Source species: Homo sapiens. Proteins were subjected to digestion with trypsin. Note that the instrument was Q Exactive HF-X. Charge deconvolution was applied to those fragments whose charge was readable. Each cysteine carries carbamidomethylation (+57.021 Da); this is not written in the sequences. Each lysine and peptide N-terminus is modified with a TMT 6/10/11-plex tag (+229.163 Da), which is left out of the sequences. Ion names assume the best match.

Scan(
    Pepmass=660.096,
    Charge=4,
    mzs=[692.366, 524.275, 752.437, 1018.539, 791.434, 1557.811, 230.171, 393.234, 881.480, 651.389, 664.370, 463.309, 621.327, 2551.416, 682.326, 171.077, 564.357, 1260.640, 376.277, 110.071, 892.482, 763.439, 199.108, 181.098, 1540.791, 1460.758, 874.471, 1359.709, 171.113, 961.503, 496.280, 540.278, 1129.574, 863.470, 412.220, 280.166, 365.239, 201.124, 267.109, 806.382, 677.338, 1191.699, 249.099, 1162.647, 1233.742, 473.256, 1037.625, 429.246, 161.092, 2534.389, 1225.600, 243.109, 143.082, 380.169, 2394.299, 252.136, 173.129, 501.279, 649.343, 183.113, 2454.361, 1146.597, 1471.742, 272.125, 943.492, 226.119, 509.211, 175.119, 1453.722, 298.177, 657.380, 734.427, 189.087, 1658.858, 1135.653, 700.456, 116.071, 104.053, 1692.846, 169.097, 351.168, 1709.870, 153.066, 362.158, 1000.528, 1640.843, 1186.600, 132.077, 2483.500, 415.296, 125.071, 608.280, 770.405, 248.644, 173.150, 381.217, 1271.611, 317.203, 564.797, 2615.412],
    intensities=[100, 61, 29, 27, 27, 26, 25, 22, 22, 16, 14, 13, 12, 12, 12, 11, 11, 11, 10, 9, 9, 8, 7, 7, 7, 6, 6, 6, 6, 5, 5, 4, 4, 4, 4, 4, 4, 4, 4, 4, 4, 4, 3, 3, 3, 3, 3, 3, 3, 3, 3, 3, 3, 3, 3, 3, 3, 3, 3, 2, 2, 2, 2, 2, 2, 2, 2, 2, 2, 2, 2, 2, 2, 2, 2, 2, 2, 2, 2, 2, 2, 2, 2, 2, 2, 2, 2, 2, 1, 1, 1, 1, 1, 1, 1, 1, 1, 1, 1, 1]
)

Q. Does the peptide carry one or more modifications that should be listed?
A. No reportable modification.

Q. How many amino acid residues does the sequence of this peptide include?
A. Residues: 20.

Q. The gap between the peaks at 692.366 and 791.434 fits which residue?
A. Observed 99.068, residue mass 99.068, matched to valine (V).

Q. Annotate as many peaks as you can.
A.
M immonium: 104.05
H immonium: 110.07
int. TS-CO: 161.09
int. PA: 169.10
int. TS-H2O: 171.08
int. AV: 171.11
int. VT-CO: 173.13
int. TP-H2O: 181.10
int. VT-H2O: 183.11
int. TS: 189.09
int. TP: 199.11
int. VT: 201.12
intact tag: 230.17
int. NQ: 243.11
int. HE-H2O: 249.10
int. HE: 267.11
int. PTV-H2O: 280.17
int. PTV: 298.18
a1+: 365.24
y1+: 376.28
int. NQH: 380.17
b1+: 393.23
int. PTVN: 412.22
y2+: 463.31
a2+: 496.28
int. NQHE: 509.21
b2+: 524.28
int. PTVNQ: 540.28
y3+: 564.36
y8-H2O++: 564.80
b3+: 621.33
y16+++: 649.34
y4+: 651.39
a4+: 664.37
int. PTVNQH: 677.34
b4+: 692.37
y5-H2O+: 734.43
y5+: 752.44
a5+: 763.44
y12-H2O++: 770.41
b5+: 791.43
y6-H2O+: 863.47
b6-H2O+: 874.47
y6+: 881.48
b6+: 892.48
b7-H2O+: 961.50
y7-H2O+: 1000.53
y7+: 1018.54
y8-NH3+: 1129.57
y8+: 1146.60
y9+: 1260.64
y10+: 1359.71
y11+: 1460.76
y12-NH3+: 1540.79
y12+: 1557.81
y13-H2O+: 1640.84
y13+: 1658.86

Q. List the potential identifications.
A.
#1 YMPAVTSTPTVNQHETSTSK (confidence 99%)

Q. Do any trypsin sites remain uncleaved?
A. Zero.

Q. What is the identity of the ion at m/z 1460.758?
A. That's y11+ at m/z 1460.758, in other words the last 11 residues (TVNQHETSTSK), charge 1+.

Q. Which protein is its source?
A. Pericentriolar material 1 protein (PCM1, Q15154), residues 788 to 807.

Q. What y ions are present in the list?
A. y1, y2, y3, y4, y5, y6, y7, y8, y9, y10, y11, y12, y13 and y16.